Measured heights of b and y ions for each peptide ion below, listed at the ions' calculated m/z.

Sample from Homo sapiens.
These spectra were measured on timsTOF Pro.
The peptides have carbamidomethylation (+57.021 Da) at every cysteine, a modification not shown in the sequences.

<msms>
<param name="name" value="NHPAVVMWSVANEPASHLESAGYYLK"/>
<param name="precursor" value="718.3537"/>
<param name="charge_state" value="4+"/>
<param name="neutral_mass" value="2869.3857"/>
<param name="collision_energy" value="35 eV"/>
<x>718.364 968.476 718.343 749.376 519.267 1022.488 375.192 839.907 669.838 618.336 930.457 420.199 935.456 1043.541 1061.516 924.960 714.382 801.414 252.109 643.345 1435.722 1121.556 875.426</x>
<intensity>999 983 928 879 679 592 581 483 467 418 407 386 331 320 320 310 299 299 293 261 261 223 125</intensity>
<annotation>"y13^2" "y18^2" "b13^2" "b7" "b5" "b9" "b7^2" "y15^2" "y12^2" "b6" "y8" "b4" "b8" "y9" "y19^2" "y17^2" "y6" "y7" "b2" "y5" "y13" "b10" "y16^2"</annotation>
</msms>

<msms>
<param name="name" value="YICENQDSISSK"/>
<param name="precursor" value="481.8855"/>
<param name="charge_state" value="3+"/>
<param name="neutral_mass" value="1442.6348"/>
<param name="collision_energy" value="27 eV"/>
<x>437.185 521.293 680.271 636.320 321.177 764.378 878.421 434.261</x>
<intensity>999 726 636 608 580 580 573 552</intensity>
<annotation>"b3" "y5" "b5" "y6" "y3" "y7" "y8" "y4"</annotation>
</msms>

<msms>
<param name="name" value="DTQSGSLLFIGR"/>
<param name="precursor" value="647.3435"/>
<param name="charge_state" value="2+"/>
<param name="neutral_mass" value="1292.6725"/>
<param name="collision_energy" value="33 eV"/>
<x>862.515 492.293 949.547 345.140 718.461 489.194 432.173 345.224 1077.605 605.377 689.310 802.394 805.493</x>
<intensity>999 969 926 872 702 684 569 520 406 381 315 309 297</intensity>
<annotation>"y8" "y4" "y9" "b3" "y6" "b5" "b4" "y3" "y10" "y5" "b7" "b8" "y7"</annotation>
</msms>

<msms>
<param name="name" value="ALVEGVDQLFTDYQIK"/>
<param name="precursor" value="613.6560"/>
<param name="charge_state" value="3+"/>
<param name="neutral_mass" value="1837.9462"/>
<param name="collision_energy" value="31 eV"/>
<x>778.386 767.393 925.499 413.239 1027.546 569.329 685.354 551.319 388.255 812.415 666.346 914.462 470.261 684.356</x>
<intensity>999 824 602 548 530 518 505 457 415 349 343 325 277 150</intensity>
<annotation>"y13^2" "y6" "b9" "b4" "y8" "b6" "y11^2" "y4" "y3" "b8" "y5" "y7" "b5" "b7"</annotation>
</msms>

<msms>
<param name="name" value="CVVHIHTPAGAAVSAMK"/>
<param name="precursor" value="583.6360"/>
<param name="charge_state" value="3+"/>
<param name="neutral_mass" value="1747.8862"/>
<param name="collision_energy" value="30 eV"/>
<x>496.234 451.742 502.266 572.290 607.809 436.222 373.692 424.216 535.291 734.387 745.401 746.377 359.175 606.328 902.476 609.318 805.424 1003.524 677.365 847.424 1140.583 736.377</x>
<intensity>999 910 868 809 666 636 630 619 606 583 583 553 541 529 523 518 399 375 357 345 256 166</intensity>
<annotation>"b4" "y10^2" "y11^2" "b11^2" "b12^2" "y4" "b6^2" "b7^2" "y5" "y8" "y15^2" "b6" "b3" "y6" "y10" "b5" "y9" "y11" "y7" "b7" "y12" "b15^2"</annotation>
</msms>

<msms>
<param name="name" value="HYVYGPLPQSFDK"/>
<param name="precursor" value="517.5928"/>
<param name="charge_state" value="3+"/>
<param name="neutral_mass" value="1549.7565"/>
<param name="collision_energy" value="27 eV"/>
<x>721.352 400.198 620.283 834.436 262.140 361.179 563.261 409.208 624.299 830.420 301.130 496.240 707.356 717.336</x>
<intensity>999 941 888 761 592 581 565 507 396 365 360 354 280 254</intensity>
<annotation>"y6" "b3" "b5" "y7" "y2" "y6^2" "b4" "y3" "y5" "b7" "b2" "y4" "y12^2" "b6"</annotation>
</msms>

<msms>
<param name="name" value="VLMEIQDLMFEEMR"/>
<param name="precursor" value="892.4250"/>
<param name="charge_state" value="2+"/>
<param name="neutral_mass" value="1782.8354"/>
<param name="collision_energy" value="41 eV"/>
<x>435.202 564.245 942.496 955.438 1070.464 711.313 829.412 1311.607 1440.650 473.243 842.354 1198.523</x>
<intensity>999 928 838 726 676 605 605 596 565 494 414 202</intensity>
<annotation>"y3" "y4" "b8" "y7" "y8" "y5" "b7" "y10" "y11" "b4" "y6" "y9"</annotation>
</msms>

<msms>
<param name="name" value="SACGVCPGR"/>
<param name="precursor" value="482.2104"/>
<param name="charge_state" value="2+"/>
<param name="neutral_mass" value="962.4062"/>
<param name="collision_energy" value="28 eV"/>
<x>489.224 329.193 475.197 805.344 588.292 645.314 876.381</x>
<intensity>999 723 644 506 433 364 322</intensity>
<annotation>"y4" "y3" "b5" "y7" "y5" "y6" "y8"</annotation>
</msms>

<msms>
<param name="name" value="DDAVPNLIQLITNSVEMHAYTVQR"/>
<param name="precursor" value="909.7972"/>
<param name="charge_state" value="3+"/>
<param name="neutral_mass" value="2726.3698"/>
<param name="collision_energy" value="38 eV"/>
<x>1164.112 945.481 768.367 231.061 302.098 881.451 660.822 666.357 401.167 725.346 838.430 503.294 1002.023 612.262 1233.604 874.453 1163.573 1134.536 737.394</x>
<intensity>999 755 717 516 488 488 454 445 401 397 387 339 325 291 249 201 186 172 110</intensity>
<annotation>"y20^2" "y16^2" "y13^2" "b2" "b3" "y15^2" "y11^2" "y5" "b4" "b7" "b8" "y4" "y17^2" "b6" "y10" "y7" "b21^2" "y9" "y6"</annotation>
</msms>

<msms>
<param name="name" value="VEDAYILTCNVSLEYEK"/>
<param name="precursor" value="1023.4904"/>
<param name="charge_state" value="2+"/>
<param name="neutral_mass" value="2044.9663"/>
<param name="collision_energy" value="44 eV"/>
<x>691.330 344.145 276.155 439.219 768.377 415.182 681.345 981.489 578.246 905.461 1468.735 1355.651 867.446 568.261 1141.519 1242.567 1278.604 804.414 1365.635 1478.720</x>
<intensity>999 341 331 329 316 268 266 235 233 225 197 195 192 182 182 167 144 139 78 25</intensity>
<annotation>"b6" "b3" "y2" "y3" "y6" "b4" "y5" "y8" "b5" "b8" "y12" "y11" "y7" "y4" "y9" "y10" "b11" "b7" "b12" "b13"</annotation>
</msms>

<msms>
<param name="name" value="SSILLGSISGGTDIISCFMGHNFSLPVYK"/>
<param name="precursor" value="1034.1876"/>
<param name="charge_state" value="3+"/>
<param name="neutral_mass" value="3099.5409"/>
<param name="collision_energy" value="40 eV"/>
<x>288.155 571.345 514.324 1122.035 506.297 401.239 1294.120 1222.093 706.413 858.493 1093.524 1165.551 658.377 1292.646</x>
<intensity>999 655 592 567 548 500 475 432 417 412 393 364 310 107</intensity>
<annotation>"b3" "b6" "b5" "y20^2" "y4" "b4" "y24^2" "y22^2" "y6" "b9" "y19^2" "y21^2" "b7" "y11"</annotation>
</msms>

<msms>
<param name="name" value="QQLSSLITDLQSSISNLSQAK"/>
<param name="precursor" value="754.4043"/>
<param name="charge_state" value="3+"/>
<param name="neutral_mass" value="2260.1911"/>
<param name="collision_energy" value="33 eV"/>
<x>1034.548 747.400 660.367 770.441 986.515</x>
<intensity>999 899 454 427 418</intensity>
<annotation>"y10" "y7" "y6" "b7" "b9"</annotation>
</msms>

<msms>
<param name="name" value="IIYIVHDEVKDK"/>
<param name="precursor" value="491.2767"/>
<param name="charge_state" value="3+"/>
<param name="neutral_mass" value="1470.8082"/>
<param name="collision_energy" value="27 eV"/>
<x>679.869 969.500 435.719 390.235 541.796 870.432 623.327 733.373 485.254 618.346 262.140 1245.647 541.798 1082.588 854.477 1082.584 983.520 489.303 390.239</x>
<intensity>999 578 450 427 413 404 375 372 358 352 312 303 297 231 214 182 153 141 136</intensity>
<annotation>"y11^2" "y8" "y7^2" "y3" "y9^2" "y7" "y10^2" "y6" "y8^2" "y5" "y2" "y10" "b9^2" "b9" "b7" "y9" "b8" "y4" "b3"</annotation>
</msms>

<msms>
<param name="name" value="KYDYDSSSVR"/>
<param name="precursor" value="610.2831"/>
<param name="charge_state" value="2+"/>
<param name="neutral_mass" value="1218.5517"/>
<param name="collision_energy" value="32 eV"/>
<x>928.401 1091.464 535.283 685.283 813.374 407.193 292.166 650.310 772.315</x>
<intensity>999 835 718 702 702 648 476 375 242</intensity>
<annotation>"y8" "y9" "y5" "b5" "y7" "b3" "b2" "y6" "b6"</annotation>
</msms>